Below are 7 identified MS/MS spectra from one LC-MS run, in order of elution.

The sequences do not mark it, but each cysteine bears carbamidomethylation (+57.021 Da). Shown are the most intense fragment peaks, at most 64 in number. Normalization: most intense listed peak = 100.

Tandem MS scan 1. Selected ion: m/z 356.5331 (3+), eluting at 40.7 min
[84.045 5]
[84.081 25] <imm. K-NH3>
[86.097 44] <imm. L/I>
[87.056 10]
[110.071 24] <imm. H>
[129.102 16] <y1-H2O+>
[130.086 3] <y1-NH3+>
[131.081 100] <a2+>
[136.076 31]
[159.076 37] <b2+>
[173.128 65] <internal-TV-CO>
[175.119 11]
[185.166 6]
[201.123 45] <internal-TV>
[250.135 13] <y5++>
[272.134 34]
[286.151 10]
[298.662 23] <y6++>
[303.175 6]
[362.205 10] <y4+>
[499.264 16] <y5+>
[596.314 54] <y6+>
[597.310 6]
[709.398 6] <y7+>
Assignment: SATVLPHGTGK - confident

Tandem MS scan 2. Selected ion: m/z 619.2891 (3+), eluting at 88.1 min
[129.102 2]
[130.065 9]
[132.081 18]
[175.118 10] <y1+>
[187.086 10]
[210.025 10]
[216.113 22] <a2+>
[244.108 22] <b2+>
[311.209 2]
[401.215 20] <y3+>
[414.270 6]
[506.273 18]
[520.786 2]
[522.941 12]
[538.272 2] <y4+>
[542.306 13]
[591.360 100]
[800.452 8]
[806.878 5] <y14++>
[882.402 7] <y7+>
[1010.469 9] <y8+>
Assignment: GWSTSVEVQNTEHPER - probable

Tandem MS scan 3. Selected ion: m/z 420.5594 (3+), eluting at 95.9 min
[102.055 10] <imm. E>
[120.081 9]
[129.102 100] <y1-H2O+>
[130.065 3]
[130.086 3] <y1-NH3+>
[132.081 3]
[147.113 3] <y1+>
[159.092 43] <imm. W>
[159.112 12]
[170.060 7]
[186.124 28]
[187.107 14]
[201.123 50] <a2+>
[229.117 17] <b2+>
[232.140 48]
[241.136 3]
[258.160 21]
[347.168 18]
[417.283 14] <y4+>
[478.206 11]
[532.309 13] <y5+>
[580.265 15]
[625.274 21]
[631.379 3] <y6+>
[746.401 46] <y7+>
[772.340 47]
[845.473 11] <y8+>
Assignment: VEWVDVDAAKK - confident

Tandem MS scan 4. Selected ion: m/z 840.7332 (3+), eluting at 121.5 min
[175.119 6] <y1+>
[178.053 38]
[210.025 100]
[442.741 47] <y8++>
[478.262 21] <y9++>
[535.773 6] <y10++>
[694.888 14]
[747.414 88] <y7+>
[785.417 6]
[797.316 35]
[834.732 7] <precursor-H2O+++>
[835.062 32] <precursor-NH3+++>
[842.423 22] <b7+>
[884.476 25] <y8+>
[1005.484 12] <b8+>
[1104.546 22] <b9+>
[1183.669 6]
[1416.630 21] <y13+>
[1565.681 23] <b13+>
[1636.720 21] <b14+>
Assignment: LRGNQCIYVCADDAHGSAIMLR - probable

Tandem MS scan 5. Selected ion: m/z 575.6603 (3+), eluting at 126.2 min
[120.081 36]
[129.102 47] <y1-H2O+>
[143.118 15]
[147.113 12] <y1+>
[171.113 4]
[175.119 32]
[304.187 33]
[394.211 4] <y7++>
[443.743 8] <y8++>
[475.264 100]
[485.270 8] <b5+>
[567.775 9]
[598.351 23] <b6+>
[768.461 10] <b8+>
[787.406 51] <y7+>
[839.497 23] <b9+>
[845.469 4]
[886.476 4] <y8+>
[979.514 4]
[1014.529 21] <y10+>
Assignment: KADAVLLGAVGGPKWDK - probable

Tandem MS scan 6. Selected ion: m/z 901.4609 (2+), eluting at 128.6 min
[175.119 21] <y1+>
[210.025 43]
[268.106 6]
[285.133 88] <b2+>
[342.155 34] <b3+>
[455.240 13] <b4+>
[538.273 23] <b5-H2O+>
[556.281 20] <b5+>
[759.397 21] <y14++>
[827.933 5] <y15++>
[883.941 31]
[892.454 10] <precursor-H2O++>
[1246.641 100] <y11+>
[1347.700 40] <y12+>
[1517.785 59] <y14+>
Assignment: FHGLTPTSMKLEGLDR - probable

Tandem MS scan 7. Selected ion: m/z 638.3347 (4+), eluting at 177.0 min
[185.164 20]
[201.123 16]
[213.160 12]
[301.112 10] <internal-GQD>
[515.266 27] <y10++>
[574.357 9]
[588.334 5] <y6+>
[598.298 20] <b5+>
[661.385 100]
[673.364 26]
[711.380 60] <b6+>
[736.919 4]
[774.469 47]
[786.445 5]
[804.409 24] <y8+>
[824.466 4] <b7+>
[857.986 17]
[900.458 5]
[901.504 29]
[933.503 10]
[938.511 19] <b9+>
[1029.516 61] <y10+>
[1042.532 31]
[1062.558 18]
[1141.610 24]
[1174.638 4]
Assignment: HLAEFLIGGVAGQDLPQSEGADVVK - probable
Probably co-isolated: LSELAKVEGDVISVQSLK [z=3] - b2+ 201.12, y5+ 574.36, y6+ 661.39, y7+ 774.47, b11+ 1141.61, y11+ 1174.64

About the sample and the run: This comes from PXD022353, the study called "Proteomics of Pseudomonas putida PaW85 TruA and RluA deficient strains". Biological source: Pseudomonas putida KT2440. The digesting enzyme was trypsin. Spectra from LTQ Orbitrap XL.